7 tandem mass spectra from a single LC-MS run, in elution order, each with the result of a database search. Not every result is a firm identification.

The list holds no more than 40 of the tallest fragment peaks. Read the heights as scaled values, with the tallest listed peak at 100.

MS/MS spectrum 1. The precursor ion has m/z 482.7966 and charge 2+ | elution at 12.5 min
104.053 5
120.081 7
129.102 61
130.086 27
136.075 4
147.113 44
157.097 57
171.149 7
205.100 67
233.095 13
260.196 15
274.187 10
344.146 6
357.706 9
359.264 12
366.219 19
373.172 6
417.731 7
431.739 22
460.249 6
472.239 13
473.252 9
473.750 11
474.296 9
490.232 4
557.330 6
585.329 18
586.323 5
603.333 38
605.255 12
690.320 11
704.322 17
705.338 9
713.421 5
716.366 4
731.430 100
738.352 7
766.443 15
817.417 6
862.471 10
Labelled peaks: no ion series assigned
Candidate sequences: not identified
Precursor neutral mass: 963.579 Da
Several fragments fit a peptide of similar m/z: TMKEDVLK (2+), giving y1 147.113, b2 233.095, y2 260.196, y3 359.264, y4 474.296, b4 490.232, y5 603.333, y6 731.430, b7 817.417, y7 862.471

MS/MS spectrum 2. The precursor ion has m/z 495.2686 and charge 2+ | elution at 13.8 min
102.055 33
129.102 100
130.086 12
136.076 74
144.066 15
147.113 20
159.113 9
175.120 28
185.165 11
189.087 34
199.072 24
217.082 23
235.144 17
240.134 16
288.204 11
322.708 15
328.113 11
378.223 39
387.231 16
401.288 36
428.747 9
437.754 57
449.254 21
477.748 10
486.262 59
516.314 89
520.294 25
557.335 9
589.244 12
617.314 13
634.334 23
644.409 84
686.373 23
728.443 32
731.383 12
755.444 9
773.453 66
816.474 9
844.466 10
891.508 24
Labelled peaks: {"175.120": "y1 +R", "288.204": "y2 +L", "773.453": "y7", "387.231": "y7^2", "217.082": "b2 +TD", "755.444": "y7-H2O", "378.223": "y7-H2O^2", "199.072": "b2-H2O", "189.087": "a2", "486.262": "precursor-H2O^2"}
Candidate sequences:
1) TDVDLSALR [about even, 40%]
2) anything else [about even, 60%]
Precursor neutral mass: 988.523 Da

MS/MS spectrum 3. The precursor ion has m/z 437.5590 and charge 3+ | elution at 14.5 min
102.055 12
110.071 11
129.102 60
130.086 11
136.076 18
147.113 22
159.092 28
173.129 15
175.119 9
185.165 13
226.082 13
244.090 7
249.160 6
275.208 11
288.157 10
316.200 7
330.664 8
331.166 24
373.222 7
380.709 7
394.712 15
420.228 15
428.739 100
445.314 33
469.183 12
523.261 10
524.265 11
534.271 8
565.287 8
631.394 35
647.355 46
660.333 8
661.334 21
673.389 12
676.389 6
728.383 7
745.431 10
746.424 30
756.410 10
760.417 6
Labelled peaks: no ion series assigned
Candidate sequences: no confident match
Precursor neutral mass: 1309.655 Da

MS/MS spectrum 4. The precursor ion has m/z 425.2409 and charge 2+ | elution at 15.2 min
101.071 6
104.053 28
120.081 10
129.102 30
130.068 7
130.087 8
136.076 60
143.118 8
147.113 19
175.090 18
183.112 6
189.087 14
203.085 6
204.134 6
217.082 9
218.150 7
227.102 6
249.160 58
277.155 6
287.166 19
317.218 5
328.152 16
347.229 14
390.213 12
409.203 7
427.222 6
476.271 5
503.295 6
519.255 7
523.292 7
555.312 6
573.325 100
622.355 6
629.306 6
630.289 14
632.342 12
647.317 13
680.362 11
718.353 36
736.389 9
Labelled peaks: {"147.113": "y1 +K", "347.229": "y3 +TV", "476.271": "y4 +E", "573.325": "y5 +P", "287.166": "y5^2", "736.389": "y6 +Y", "277.155": "b2 +LY", "129.102": "y1-H2O", "130.087": "y1-NH3", "555.312": "y5-H2O", "249.160": "a2", "227.102": "PE internal", "328.152": "PET internal", "427.222": "PETV internal", "136.076": "immonium Y"}
Candidate sequences:
1) LYPETVK [highly likely, 90%]
Monoisotopic mass: 848.4644 Da
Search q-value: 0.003
From protein: Alpha/beta hydrolase fold protein (Celly_2013, F0RDS4)
Precursor neutral mass: 848.467 Da
Order taken from the database: T5-V6

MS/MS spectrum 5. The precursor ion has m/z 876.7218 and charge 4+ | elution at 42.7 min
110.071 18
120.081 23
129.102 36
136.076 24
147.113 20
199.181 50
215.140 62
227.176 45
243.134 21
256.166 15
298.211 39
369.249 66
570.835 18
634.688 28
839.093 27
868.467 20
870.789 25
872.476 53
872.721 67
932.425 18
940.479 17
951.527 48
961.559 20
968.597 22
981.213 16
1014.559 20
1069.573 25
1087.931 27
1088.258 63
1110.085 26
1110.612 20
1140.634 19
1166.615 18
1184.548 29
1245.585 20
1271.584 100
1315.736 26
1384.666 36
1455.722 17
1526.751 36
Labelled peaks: {"147.113": "y1 +K", "961.559": "y8", "951.527": "y16^2", "634.688": "y16^3", "1014.559": "y27^3", "243.134": "b2 +EI", "129.102": "y1-H2O", "215.140": "a2", "110.071": "immonium H", "120.081": "immonium F", "136.076": "immonium Y"}
Candidate sequences:
1) EIGYTSVGHDIIFGLPHQTLQHVEETILKTK [about even, 60%]
2) anything else [about even, 40%]
Precursor neutral mass: 3502.858 Da
Likely interfering peptide: IIAALSDETTMIEAFK (2+), giving b2 227.176, b3 298.211, b4 369.249, y8 940.479, y10 1184.548, y11 1271.584, y12 1384.666, y14 1526.751

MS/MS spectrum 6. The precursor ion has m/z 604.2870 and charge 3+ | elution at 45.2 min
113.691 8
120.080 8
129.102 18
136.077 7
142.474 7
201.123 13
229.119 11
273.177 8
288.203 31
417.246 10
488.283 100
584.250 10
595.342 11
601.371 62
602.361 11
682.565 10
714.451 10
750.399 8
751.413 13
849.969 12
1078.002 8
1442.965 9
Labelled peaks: no ion series assigned
Candidate sequences: unidentified
Precursor neutral mass: 1809.839 Da

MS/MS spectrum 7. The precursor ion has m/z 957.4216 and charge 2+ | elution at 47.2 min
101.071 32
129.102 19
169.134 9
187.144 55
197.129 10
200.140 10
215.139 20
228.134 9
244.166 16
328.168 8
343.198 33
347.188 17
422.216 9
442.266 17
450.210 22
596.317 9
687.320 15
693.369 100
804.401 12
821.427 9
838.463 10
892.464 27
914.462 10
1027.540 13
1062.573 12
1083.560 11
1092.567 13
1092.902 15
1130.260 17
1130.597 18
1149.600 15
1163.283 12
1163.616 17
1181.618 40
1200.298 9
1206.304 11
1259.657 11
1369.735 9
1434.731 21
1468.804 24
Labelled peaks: no ion series assigned
Candidate sequences: no reliable match
Precursor neutral mass: 1912.829 Da
Several fragments fit a peptide of similar m/z: TLQVLAENLSDKGVPVMLMDLKGDLSGIAQPSAGHPK (4+), giving b2 215.139, y2 244.166, b3 343.198, b4 442.266, y6 596.317, y7 693.369, y8 821.427, y9 892.464, y11 1062.573, y12 1149.600, b13 1369.735, y15 1434.731, b14 1468.804

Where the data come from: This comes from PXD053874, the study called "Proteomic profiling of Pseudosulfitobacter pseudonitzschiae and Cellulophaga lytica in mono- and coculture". The study's record names Cellulophaga lytica and Pseudosulfitobacter pseudonitzschiae. Sample conditions: material: cells from agar colonies; medium: RMAR agar (1.2% agar). Digested with trypsin. How were the spectra acquired? On Orbitrap Exploris 480, using HCD.